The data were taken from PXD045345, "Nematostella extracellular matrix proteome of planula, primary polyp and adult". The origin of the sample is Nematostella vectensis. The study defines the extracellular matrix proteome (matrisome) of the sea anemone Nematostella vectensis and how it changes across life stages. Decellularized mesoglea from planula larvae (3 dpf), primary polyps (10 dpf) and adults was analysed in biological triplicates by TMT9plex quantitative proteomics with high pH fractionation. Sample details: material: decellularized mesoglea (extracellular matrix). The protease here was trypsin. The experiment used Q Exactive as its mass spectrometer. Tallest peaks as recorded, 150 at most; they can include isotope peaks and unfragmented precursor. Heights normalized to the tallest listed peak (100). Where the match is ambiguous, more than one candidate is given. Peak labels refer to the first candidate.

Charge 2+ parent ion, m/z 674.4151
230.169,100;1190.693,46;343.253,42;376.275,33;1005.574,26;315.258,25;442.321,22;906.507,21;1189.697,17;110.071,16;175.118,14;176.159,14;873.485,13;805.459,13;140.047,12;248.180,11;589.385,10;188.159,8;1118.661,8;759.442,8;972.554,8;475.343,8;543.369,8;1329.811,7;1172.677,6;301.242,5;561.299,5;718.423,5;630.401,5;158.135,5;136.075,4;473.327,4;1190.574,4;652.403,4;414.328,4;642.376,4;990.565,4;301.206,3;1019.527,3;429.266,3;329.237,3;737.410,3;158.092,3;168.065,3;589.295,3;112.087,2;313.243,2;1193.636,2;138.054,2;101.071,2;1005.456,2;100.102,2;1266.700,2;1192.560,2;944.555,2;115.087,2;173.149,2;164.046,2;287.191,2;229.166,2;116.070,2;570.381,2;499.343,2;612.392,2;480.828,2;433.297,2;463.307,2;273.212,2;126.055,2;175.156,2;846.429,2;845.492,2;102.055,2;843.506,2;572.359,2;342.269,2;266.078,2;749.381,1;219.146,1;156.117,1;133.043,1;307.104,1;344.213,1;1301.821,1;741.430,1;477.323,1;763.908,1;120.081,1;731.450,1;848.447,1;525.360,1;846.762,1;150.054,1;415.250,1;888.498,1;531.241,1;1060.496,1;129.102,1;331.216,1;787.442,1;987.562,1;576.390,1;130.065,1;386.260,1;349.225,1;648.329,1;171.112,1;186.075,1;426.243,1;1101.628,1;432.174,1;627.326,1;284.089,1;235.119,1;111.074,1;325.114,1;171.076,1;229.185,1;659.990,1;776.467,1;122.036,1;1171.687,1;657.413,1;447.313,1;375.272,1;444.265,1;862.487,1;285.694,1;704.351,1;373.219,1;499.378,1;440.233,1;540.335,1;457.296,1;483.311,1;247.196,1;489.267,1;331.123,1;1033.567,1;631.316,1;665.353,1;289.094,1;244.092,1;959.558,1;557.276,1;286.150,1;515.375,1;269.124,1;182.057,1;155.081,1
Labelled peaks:
ion	m/z
immonium E	102.055
tag ion	230.169
a1	315.258
internal SEN	331.123
b1	343.253
y1	376.275
a2	414.328
internal TSEN	432.174
b2	442.321
y2	475.343
a3	515.375
b3-H2O	525.360
b3	543.369
y3-NH3	572.359
y3	589.385
b4-H2O	612.392
b4	630.401
y4	718.423
a5	731.450
b5-H2O	741.430
b5	759.442
y5-H2O	787.442
y5	805.459
a6	845.492
b6	873.485
y6-H2O	888.498
y6	906.507
a7	944.555
b7	972.554
y7-H2O	987.562
y7	1005.574
Leading candidate: (+229.16)-IVTSENVK(+229.16)
Probability correct: 0.99
PTMs: a TMT 6/10/11-plex tag on the N-terminus and a TMT 6/10/11-plex tag on K8 | Chemical formula: C54[13C]8H108N12[15N]2O18 | Monoisotopic mass: 1346.8175 Da | Explained intensity: 52% | Backbone bonds with an ion: 7 of 7 | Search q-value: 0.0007 | Protein match: Solute carrier family 12 member 9 (NEMVEDRAFT_v1g246035, A7SLI2) | Protein's organism: Nematostella vectensis | Residues whose order the peaks leave open: none